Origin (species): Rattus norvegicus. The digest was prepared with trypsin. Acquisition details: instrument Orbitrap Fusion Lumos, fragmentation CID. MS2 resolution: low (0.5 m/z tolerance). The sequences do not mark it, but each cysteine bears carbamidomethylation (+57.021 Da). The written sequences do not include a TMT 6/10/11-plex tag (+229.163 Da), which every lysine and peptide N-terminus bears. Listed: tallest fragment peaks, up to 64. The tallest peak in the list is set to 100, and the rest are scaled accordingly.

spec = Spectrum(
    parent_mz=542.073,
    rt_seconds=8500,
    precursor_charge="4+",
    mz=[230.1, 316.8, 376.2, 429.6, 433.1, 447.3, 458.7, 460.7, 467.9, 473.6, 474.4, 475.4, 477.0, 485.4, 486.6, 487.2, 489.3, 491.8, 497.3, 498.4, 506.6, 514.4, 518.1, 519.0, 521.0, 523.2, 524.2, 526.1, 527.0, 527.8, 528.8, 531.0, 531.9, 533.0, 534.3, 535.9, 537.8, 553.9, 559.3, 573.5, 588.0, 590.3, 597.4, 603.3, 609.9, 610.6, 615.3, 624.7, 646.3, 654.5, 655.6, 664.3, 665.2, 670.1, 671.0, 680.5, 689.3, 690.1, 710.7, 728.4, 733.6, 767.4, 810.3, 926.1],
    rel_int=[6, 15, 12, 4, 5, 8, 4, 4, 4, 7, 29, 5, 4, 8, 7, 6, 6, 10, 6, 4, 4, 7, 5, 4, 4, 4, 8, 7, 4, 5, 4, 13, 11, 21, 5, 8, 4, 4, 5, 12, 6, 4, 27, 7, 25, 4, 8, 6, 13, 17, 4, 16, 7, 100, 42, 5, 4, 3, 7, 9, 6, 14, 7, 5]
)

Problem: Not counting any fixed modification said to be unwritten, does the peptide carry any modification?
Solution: No reportable modification.

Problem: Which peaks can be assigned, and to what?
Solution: 376.2: y1 +K; 590.3: y3 +TL; 654.5: y7++; 767.4: y9++ +IL; 316.8: b3++ +MRD; 609.9: b8++; 573.5: y3-NH3; 728.4: b4-NH3; 474.4: y4++ or y8+++; 597.4: y6++ or b11+++

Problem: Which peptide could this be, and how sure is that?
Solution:
* MRDILNMDKTLK 99%